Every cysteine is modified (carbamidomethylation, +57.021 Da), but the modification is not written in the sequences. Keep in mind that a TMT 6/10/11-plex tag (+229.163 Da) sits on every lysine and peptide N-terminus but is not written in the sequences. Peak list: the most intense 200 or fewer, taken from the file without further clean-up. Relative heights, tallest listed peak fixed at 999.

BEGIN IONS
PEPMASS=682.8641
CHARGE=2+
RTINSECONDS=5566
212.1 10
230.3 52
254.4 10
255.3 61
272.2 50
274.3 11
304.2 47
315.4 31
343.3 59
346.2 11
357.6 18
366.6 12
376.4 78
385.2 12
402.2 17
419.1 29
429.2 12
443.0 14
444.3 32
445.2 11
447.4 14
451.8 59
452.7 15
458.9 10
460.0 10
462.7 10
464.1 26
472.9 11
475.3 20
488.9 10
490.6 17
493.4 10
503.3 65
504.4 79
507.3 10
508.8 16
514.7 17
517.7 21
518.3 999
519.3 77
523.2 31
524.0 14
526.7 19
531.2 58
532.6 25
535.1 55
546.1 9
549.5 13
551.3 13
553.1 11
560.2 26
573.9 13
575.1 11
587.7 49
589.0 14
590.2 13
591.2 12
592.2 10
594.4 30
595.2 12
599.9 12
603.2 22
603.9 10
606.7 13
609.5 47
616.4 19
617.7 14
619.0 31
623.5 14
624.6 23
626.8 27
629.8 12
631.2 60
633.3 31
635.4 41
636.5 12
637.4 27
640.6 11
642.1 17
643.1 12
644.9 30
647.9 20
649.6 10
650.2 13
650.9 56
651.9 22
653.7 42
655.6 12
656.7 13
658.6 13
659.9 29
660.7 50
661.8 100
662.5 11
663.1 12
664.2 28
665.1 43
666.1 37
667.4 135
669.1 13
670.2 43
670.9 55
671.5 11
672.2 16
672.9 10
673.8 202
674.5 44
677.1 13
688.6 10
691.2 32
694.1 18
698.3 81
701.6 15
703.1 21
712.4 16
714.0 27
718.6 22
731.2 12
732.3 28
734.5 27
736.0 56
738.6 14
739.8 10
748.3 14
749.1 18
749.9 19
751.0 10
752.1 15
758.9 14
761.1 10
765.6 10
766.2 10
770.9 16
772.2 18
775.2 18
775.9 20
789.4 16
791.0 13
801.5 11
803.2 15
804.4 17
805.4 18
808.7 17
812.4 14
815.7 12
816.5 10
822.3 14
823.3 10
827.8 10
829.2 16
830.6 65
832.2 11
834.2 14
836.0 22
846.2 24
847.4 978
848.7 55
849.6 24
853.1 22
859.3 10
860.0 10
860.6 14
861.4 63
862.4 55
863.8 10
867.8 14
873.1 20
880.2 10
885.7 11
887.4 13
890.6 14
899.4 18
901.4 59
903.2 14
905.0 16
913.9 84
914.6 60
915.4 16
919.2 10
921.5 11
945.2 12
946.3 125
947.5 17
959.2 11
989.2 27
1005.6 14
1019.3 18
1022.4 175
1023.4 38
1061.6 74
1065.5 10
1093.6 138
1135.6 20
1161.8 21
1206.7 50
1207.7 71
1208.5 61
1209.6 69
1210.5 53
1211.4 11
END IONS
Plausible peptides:
  LCGATDVFPR - 99%
Error: +1.1 ppm
Share of listed intensity explained: 41%
Cleavages seen: 7 of 9
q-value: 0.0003
Taxon: Paratrimastix pyriformis
Measured neutral mass: 1363.714 Da
Peak identities:
| m/z | ion |
|---|---|
| 272.2 | y2 |
| 419.1 | y3 |
| 518.3 | y4 |
| 633.3 | y5 |
| 1022.4 | y9 |
| 343.3 | b1 |
| 503.3 | b2 |
| 631.2 | b4 |
| 732.3 | b5 |
| 847.4 | b6 |
| 946.3 | b7 |
| 1093.6 | b8 |
| 475.3 | a2 |
| 673.8 | prec-H2O++ |
| 519.3 | y4 13C |
| 1023.4 | y9 13C |

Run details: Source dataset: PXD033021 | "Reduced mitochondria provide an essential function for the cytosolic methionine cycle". The sample analysed here came from Paratrimastix pyriformis. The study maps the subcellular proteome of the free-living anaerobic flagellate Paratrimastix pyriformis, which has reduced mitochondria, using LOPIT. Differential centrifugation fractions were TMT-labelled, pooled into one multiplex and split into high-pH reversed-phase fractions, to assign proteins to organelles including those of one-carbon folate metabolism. Experimental condition: material: cells; tmt channels: differential centrifugation subcellular fractions (LOPIT). Digested with trypsin. The fragmentation method was CID, and the measurements were made on Orbitrap Fusion. Fragment tolerance: 0.5 m/z.